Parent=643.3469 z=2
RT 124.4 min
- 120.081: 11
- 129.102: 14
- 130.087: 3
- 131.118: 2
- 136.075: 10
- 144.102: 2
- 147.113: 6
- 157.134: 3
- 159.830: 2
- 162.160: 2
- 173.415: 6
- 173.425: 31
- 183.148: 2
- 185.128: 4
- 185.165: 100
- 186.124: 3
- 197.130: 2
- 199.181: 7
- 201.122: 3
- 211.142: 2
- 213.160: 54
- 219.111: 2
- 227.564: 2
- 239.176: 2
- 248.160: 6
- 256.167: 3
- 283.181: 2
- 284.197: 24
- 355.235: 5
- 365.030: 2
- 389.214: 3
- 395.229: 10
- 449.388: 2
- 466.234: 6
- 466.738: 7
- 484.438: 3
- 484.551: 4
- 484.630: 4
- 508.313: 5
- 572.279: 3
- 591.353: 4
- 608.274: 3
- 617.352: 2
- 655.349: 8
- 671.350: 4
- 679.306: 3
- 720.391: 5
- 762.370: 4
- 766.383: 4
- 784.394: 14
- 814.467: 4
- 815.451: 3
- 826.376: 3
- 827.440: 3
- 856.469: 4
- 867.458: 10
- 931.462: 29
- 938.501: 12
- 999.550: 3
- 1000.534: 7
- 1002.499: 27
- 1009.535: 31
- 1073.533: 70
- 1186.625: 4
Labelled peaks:
- 147.113: y1
- 248.160: y2
- 395.229: y3
- 508.313: y4
- 655.349: y5
- 784.394: y6
- 931.462: y7
- 466.234: y7++
- 1002.499: y8
- 1073.533: y9
- 1186.625: y10
- 213.160: b2
- 284.197: b3
- 355.235: b4
- 129.102: y1-H2O
- 130.087: y1-NH3
- 591.353: y5-CH4SO
- 720.391: y6-CH4SO
- 766.383: y6-H2O
- 867.458: y7-CH4SO
- 938.501: y8-CH4SO
- 1009.535: y9-CH4SO
- 185.165: a2
- 157.134: int(IA-CO)
- 185.128: int(IA)
- 219.111: int(AF)
- 256.167: int(IAA)
- 120.081: F immonium
- 466.738: y7++ iso1
Sequence: VIAAFEM[Oxidation]LFTK
Match probability: 0.99
Also possible: none in contention
Elemental formula: C61H96N12O16S; Monoisotopic mass: 1284.6788 Da; Precursor error: +0.4 ppm

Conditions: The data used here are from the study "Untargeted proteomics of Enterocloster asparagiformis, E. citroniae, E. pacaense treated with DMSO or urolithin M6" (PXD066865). Conditions of this sample: material: cell lysate; treatment: vehicle (DMSO); time: 4 h. Enzyme used for proteolysis: trypsin. For these measurements the instrument was Orbitrap Fusion.